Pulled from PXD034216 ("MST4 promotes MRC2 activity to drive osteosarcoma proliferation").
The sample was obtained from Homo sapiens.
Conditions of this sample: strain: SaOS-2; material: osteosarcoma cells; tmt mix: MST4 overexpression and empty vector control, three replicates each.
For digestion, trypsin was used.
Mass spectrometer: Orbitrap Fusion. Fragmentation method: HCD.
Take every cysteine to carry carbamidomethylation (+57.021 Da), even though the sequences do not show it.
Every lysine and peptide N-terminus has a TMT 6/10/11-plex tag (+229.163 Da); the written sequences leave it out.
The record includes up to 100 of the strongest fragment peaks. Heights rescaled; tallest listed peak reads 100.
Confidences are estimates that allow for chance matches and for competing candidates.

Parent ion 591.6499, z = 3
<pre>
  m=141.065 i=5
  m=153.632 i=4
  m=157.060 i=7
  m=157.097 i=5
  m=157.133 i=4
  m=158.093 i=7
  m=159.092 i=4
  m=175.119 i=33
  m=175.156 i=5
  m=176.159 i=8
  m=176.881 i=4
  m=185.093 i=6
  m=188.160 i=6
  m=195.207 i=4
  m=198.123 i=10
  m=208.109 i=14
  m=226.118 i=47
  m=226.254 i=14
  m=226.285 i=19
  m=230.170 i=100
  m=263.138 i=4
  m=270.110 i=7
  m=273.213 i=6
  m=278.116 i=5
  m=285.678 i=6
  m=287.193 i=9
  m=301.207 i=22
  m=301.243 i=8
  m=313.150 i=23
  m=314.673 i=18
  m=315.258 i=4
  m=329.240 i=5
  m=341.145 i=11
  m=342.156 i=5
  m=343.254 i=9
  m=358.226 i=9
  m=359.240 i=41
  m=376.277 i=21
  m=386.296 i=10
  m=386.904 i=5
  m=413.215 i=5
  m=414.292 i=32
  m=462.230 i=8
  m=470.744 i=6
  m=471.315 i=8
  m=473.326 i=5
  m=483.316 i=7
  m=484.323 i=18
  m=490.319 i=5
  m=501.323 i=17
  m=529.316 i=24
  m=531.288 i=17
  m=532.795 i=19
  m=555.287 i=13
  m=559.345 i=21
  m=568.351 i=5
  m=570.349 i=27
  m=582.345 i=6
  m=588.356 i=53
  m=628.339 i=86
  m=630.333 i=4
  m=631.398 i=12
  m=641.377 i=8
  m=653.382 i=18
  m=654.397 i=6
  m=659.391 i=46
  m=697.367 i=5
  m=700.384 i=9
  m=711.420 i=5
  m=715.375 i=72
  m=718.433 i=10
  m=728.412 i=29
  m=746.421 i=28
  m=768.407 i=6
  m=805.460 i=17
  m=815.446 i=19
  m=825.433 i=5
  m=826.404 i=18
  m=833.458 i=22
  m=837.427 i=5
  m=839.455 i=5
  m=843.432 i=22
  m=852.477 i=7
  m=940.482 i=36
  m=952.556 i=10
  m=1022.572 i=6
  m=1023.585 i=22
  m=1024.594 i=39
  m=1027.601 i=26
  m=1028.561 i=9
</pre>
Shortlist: {"AISSASSPQSPGDALR": 0.99}
Elemental formula: C71[13C]4H126N21[15N]O27 | Calculated mass: 1771.9267 Da | Explained intensity: 66% | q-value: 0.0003 | From protein: Zinc finger RNA-binding protein (ZFR, Q96KR1) | Residues: 954-969 | Species: Homo sapiens | Observed mass: 1771.928 Da | Stretches of unproven order: G12-D13, A14-L15
Peaks accounted for:
internal SP-CO	157.097
y1-NH3	158.093
y1	175.119
internal SP	185.093
internal PQ-CO	198.123
internal PQ	226.118
cleaved tag	230.170
internal PGD	270.110
a1	273.213
b1	301.207
internal SPQ	313.150
y6²⁺	314.673
internal PGDA	341.145
y3	359.240
a2	386.296
y8-H2O²⁺	413.215
b2	414.292
y9-NH3²⁺	462.230
y9²⁺	470.744
a3	473.326
b3-H2O	483.316
b3	501.323
y5	531.288
b4-H2O	570.349
b4	588.356
y6	628.339
a5	631.398
b5-H2O	641.377
b5	659.391
y7-H2O	697.367
y7	715.375
a6	718.433
b6-H2O	728.412
b6	746.421
a7	805.460
b7-H2O	815.446
y8-NH3	826.404
b7	833.458
y8	843.432
y9	940.482